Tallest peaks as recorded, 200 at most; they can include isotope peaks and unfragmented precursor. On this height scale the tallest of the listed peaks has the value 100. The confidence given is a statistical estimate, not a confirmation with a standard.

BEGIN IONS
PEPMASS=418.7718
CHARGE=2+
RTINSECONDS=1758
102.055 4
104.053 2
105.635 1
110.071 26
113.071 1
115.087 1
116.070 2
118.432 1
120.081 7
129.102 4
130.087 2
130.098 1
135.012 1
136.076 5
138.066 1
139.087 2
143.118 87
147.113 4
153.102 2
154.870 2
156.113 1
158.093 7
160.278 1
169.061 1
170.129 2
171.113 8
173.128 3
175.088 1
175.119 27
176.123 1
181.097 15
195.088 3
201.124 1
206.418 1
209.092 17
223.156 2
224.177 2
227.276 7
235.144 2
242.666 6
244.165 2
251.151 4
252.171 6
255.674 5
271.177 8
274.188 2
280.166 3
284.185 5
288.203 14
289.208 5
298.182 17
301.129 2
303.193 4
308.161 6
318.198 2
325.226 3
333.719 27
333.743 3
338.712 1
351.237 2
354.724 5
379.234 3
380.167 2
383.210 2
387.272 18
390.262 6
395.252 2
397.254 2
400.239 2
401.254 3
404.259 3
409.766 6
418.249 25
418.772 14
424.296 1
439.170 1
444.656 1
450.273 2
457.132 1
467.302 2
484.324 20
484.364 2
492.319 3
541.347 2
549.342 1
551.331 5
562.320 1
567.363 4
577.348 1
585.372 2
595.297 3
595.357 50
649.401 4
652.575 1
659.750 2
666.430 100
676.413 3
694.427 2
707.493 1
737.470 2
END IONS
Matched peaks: 175.119 [y1] | 288.203 [y2] | 387.272 [y3] | 484.324 [y4] | 242.666 [y4 2+] | 567.363 [y5] | 284.185 [y5 2+] | 666.430 [y6] | 333.719 [y6 2+] | 390.262 [y7 2+] | 171.113 [b2] | 450.273 [b5] | 549.342 [b6] | 158.093 [y1-NH3] | 271.177 [y2-NH3] | 467.302 [y4-NH3] | 649.401 [y6-NH3] | 153.102 [b2-H2O] | 252.171 [b3-H2O] | 143.118 [a2] | 409.766 [precursor-H2O 2+] | 418.772 [precursor 2+] | 181.097 [int T[-18.0106]P] | 280.166 [int VT[-18.0106]P] | 379.234 [int VT[-18.0106]PV] | 176.123 [y1 isotope] | 289.208 [y2 isotope]
Call: GLVT[-18.0106]PVLR (85%); else none of these (15%)
Calculated mass: 835.5280 Da | Precursor mass error: +1.3 ppm | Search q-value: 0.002 | Observed mass: 835.529 Da | Order taken from the database: none

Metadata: Proteins were digested with trypsin. The fragments were produced by HCD.